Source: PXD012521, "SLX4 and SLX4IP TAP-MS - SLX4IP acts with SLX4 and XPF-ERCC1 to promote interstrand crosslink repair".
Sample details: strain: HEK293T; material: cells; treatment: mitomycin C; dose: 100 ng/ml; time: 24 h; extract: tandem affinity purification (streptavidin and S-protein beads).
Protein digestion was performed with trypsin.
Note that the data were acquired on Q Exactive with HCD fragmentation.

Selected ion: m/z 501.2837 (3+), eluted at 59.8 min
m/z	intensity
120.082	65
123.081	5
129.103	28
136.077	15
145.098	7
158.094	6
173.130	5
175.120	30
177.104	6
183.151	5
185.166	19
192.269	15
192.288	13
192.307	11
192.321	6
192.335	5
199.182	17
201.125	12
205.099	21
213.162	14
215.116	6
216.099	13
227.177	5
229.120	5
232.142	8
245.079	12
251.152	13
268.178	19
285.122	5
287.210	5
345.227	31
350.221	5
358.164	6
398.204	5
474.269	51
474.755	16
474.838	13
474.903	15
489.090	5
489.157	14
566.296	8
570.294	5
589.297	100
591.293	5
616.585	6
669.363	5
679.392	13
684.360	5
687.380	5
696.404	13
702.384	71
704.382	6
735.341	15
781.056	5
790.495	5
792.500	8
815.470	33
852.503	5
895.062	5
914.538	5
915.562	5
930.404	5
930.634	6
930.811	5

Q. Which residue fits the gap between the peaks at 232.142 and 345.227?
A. The residue mass of leucine or isoleucine (L/I) is 113.084, which matches the gap of 113.085.

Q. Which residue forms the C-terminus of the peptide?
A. Arginine, symbol R.

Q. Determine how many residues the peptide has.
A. 14 residues in total.

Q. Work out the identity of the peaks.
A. 175.12 (y1 +R), 232.14 (y2 +G), 345.23 (y3 +L), 474.27 (y4 +E), 589.30 (y5 +D), 702.38 (y6 +L), 815.47 (y7 +I), 914.54 (y8 +V), 158.09 (y1-NH3), 215.12 (y2-NH3), 570.29 (b6-H2O), 669.36 (b7-H2O), 145.10 (a2), 173.13 (SL-CO internal), 185.17 (LV-CO internal), 199.18 (IL-CO internal), 201.13 (SL internal), 213.16 (LV internal), 216.10 (SQ internal), 227.18 (IL internal), 229.12 (LD internal), 245.08 (DE internal), 358.16 (LDE internal)

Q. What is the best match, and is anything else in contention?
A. ATSQSLVILDELGR
Certainty: very strong

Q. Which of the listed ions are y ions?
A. y1, y2, y3, y4, y5, y6, y7 and y8.

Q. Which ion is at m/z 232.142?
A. m/z 232.142 is assigned as y2, that is, the last 2 residues (GR), charge 1+.

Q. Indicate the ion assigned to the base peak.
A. The ion y5 accounts for m/z 589.297: the last 5 residues (DELGR), charge 1+.